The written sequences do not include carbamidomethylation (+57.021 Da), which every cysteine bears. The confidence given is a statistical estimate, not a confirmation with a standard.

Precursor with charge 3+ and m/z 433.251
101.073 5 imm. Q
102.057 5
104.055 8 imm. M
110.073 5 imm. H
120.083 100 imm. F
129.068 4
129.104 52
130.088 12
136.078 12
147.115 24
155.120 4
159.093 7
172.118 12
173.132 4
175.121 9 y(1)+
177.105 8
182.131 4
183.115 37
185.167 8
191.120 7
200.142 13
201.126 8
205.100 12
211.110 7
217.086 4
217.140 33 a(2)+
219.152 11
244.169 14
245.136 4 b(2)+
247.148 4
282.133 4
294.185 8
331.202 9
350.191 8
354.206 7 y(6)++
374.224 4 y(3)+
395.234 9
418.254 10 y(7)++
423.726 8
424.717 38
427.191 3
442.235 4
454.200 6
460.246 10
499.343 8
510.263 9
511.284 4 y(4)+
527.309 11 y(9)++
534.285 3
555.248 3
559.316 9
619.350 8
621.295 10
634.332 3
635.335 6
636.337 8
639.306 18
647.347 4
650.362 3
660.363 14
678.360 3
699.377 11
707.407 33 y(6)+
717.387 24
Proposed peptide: MIFAKPVHAQR
Probability correct: 0.99
Alternative assignments: none
Mods: none; Chemical formula: C59H96N18O13S; Calculated mass: 1296.7125 Da; Matched intensity: 31%; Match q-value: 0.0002; Neutral mass: 1296.731 Da; Stretches of unproven order: M1-I2, F3-A4, P6-V7, A9-Q10

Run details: Sample conditions: material: bacterial cells; medium: meat simulation medium; time: exponential growth phase. The protein sample was treated with trypsin for digestion. MS instrument: Q Exactive HF-X | fragmentation: HCD.